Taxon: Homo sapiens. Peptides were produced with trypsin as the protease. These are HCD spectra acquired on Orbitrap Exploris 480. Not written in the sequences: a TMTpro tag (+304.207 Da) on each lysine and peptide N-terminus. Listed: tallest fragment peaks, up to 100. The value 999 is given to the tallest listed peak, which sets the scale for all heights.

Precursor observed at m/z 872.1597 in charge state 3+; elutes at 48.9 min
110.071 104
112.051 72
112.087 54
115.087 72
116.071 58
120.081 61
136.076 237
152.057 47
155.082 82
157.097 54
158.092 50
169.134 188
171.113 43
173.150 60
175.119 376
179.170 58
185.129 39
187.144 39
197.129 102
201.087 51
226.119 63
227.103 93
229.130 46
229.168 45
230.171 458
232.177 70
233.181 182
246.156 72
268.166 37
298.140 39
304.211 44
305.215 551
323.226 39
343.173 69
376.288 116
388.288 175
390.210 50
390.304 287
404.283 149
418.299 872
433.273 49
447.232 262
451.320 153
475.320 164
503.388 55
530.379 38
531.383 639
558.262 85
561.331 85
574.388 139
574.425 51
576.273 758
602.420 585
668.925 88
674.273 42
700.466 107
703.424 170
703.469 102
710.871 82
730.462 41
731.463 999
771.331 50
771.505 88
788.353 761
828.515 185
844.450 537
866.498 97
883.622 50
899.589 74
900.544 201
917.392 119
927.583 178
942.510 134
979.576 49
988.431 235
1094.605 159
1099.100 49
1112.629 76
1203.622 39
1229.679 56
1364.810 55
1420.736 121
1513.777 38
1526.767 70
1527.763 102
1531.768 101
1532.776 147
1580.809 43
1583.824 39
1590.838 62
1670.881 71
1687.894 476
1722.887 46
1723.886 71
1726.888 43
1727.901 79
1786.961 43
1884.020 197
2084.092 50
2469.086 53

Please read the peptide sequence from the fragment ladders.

Charge 3+ and m/z 872.1597 put the neutral mass of the precursor at 2613.457 Da.

y series, C-terminal end first, starting from the mass of water plus a proton (19.018):
y1 175.119: +156.101 = R
y2 246.156: +71.037 = A
y4 447.232: +201.076 = a gap, perhaps N + S
y5 576.273: +129.041 = E
y7 788.353: +212.080 = a gap, perhaps D + P
y8 917.392: +129.039 = E
y9 988.431: +71.039 = A
y10 1420.736: +432.305 = K(+304.21)
y12 1590.838: +170.102 = a gap, perhaps A + V, or G + L/I
y13 1687.894: +97.056 = P
y14 1786.961: +99.067 = V
y15 1884.020: +97.059 = P
y17 2084.092: +200.072 = a gap, perhaps A + E, or C + P
Gap from the last y ion to MH+: 530.37 = a mass that would fit L/I + L/I, after taking off the terminal +304.21

b series | from N-terminus | start H+ (1.007):
b1 418.299: +417.292 = L/I with the terminal +304.21
b2 531.383: +113.084 = L/I
b3 602.420: +71.037 = A
b4 731.463: +129.043 = E
b5 828.515: +97.052 = P
b6 927.583: +99.068 = V

Combined: LLAEPVP[gap 170.102]KAE[gap 212.080]E[gap 201.076]AR. These steps give only the mass of each gap. I and L are not distinguished.

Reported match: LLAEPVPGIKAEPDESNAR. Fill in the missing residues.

Gap 170.102 -> GI (170.106)
Gap 212.080 -> PD (212.080)
Gap 201.076 -> SN (201.075)
Peptide mass: 2613.462 Da (calculated).

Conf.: very strong
Annotation:
112.087	imm. R-NH3
155.082	int. PG
158.092	y1-NH3+
169.134	int. PV-CO
171.113	int. GI
175.119	y1+
185.129	int. LA
197.129	int. PV
201.087	int. AE
227.103	int. EP
229.130	y2-NH3+
246.156	y2+
268.166	int. PGI
298.140	int. AEP
305.215	intact tag
343.173	y3-NH3+
390.304	a1+
418.299	b1+
447.232	y4+
503.388	a2+
531.383	b2+
558.262	y5-H2O+
574.425	a3+
576.273	y5+
602.420	b3+
674.273	y6-NH3+
700.466	int. PGIK
703.469	a4+
710.871	y10++
731.463	b4+
771.331	y7-NH3+
771.505	int. PGIKA
788.353	y7+
828.515	b5+
844.450	y13++
899.589	a6+
900.544	int. PGIKAE
917.392	y8+
927.583	b6+
942.510	y15++
988.431	y9+
1099.100	y18++
1420.736	y10+
1590.838	y12+
1670.881	y13-NH3+
1687.894	y13+
1786.961	y14+
1884.020	y15+
2084.092	y17+